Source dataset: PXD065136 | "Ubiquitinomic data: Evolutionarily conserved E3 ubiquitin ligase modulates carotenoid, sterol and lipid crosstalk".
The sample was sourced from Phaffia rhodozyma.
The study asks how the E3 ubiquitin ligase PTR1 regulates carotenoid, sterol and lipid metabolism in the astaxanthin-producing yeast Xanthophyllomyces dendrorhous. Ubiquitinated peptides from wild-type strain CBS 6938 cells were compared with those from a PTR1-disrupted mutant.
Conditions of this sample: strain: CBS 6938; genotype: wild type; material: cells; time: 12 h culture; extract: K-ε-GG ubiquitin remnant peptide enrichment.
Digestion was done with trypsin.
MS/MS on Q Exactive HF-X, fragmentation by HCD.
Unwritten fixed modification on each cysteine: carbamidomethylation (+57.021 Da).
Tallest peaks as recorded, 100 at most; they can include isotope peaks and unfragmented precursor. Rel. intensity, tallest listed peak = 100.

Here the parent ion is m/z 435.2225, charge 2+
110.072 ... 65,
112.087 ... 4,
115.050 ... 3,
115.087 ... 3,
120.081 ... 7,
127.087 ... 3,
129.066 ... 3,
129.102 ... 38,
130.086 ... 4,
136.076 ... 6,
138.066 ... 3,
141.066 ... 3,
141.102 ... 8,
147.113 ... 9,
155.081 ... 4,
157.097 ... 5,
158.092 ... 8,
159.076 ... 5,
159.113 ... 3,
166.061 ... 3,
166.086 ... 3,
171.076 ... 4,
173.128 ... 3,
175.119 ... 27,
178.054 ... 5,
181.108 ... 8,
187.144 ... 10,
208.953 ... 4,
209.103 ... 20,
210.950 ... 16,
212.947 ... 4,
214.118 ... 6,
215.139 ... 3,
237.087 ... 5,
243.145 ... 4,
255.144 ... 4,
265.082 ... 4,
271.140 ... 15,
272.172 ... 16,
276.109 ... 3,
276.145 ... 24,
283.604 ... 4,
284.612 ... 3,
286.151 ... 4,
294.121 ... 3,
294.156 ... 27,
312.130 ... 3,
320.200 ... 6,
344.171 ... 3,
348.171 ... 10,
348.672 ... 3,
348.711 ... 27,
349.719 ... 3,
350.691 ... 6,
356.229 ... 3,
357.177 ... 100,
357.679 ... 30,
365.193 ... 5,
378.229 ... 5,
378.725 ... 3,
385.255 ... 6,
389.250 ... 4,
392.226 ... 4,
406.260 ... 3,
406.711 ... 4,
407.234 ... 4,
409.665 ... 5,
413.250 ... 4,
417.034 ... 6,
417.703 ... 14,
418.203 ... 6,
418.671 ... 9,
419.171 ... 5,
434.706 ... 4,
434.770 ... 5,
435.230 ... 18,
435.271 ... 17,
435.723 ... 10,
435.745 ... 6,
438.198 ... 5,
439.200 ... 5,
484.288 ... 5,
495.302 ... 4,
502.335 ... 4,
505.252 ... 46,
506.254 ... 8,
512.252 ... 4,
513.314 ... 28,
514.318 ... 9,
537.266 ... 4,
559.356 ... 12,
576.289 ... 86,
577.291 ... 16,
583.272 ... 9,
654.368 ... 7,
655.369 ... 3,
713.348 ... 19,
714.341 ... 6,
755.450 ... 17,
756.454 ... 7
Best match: GVHASGWR - 0.98
Molecular formula: C38H56N14O10 | Monoisotopic mass: 868.4304 Da | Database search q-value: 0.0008 | Protein match: S-adenosylmethionine decarboxylase (A0A0F7SXR5) | Protein's organism: Phaffia rhodozyma | Residues whose order the peaks leave open: S5-W7
Annotated peaks: y1 175.119, y4 505.252, y5 576.289, y6 713.348, y6++ 357.177, y7++ 406.711, b2 157.097, b3 294.156, b4 365.193, y1-NH3 158.092, y2-NH3 344.171, b3-H2O 276.145, a2 129.102, int AS-H2O 141.066, int AS 159.076, int HA-CO 181.108, int HA 209.103, imm H 110.072, imm R-NH3 112.087, y6++ M+1 357.679, y4 M+1 506.254, y5 M+1 577.291